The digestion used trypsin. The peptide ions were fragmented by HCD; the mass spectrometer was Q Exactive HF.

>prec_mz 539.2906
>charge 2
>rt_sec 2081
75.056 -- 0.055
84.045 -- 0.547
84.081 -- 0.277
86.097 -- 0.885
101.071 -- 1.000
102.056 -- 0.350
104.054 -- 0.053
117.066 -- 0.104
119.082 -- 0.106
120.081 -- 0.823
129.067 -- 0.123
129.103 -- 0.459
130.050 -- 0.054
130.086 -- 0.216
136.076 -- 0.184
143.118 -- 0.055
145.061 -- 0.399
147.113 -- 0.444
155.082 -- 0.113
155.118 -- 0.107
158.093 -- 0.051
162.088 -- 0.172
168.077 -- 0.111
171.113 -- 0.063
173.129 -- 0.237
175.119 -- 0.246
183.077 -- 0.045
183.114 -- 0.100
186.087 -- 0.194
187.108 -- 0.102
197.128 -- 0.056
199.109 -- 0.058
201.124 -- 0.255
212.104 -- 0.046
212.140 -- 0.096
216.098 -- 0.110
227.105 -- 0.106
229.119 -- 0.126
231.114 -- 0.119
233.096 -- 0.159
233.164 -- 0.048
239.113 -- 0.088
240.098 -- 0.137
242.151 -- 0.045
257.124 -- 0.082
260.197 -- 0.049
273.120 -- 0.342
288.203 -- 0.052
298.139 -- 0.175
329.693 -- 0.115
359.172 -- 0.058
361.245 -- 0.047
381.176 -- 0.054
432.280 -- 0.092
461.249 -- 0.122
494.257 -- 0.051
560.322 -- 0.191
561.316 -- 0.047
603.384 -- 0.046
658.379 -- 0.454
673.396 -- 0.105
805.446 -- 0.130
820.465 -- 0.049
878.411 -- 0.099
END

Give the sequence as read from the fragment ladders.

The precursor is at m/z 539.2906, its charge is 2+, and its neutral mass is 1076.567 Da.

y ladder, starting at 19.018 for water plus a proton, read from the C-terminus:
y1 147.113: +128.095 = K
y2 260.197: +113.084 = L/I
y3 361.245: +101.048 = T
y4 432.280: +71.035 = A
y6 658.379: +226.099 = a mass that would fit E + P
y7 805.446: +147.067 = F
Last y ion to MH+: 272.13 = a gap, left open

b ladder (N-terminus first), start = proton (1.007):
b2 145.061: +144.054 = a mass that would fit G + S
b3 273.120: +128.059 = Q

These singly charged ions give only part of the sequence: (144.054 Da)QF(226.099 Da)ATLK. Mass does not tell L from I, so L stands for either.

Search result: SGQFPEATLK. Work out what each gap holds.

144.054 = SG (calculated 144.053)
226.099 = PE (calculated 226.095)
Its calculated mass is 1076.550 Da, and the precursor gives 1076.567.

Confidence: firm
Peak labels: 101.07 [Imm-Q], 86.10 [Imm-L/I], 120.08 [Imm-F], 84.05 [Imm-E-H2O], 129.10 [y1-H2O], 658.38 [y6], 147.11 [y1], 145.06 [b2], 102.06 [Imm-E], 273.12 [b3], 84.08 [Imm-K-NH3], 130.09 [y1-NH3], 298.14 [internal PEA], 805.45 [y7], 329.69 [y6++], 117.07 [a2], 432.28 [y4], 260.20 [y2], 361.25 [y3]